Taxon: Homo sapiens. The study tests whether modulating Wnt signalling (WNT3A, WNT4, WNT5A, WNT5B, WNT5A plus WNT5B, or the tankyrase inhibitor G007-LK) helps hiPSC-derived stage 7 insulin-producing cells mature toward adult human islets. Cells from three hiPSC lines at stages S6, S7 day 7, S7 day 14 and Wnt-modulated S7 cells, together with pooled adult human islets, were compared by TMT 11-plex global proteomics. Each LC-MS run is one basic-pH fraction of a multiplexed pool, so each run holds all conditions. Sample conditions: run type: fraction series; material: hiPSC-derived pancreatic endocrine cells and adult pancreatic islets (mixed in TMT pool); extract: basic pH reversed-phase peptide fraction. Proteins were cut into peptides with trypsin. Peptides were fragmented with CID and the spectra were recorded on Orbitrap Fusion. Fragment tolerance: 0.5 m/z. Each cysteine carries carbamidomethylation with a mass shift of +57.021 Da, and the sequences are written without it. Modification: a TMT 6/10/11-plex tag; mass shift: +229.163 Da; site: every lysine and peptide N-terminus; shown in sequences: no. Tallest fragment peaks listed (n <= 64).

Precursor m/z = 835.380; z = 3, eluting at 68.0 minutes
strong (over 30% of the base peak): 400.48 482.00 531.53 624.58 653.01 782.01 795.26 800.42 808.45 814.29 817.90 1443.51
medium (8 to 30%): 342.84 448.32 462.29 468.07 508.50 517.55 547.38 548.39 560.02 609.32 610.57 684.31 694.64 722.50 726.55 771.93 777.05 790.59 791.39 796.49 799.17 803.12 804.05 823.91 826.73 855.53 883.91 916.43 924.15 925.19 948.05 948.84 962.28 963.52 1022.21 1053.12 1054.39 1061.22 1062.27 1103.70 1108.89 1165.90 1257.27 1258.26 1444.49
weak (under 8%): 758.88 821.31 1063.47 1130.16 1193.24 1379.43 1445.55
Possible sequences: {"FVHWYVGEGM[Oxidation]EEGEFSEAR": 0.90}
Cleavages seen: 13 of 18
Fragment ions: 400.48 = b4++; 448.32 = a2; 462.29 = y4; 482.00 = b5++; 531.53 = b6++; 609.32 = y5; 624.58 = b8++; 653.01 = b9++; 722.50 = y13++; 726.55 = b10++; 771.93 = y14++; 782.01 = b11-H2O++; 790.59 = b11++; 795.26 = y7; 799.17 = b4; 855.53 = b12++; 883.91 = b13++; 924.15 = y8; 925.19 = y8 iso1; 948.84 = b14++; 962.28 = b5; 1022.21 = b15++; 1053.12 = y9; 1130.16 = b17++; 1165.90 = b18++; 1257.27 = y11; 1258.26 = y11 iso1; 1443.51 = y13; 1444.49 = y13 iso1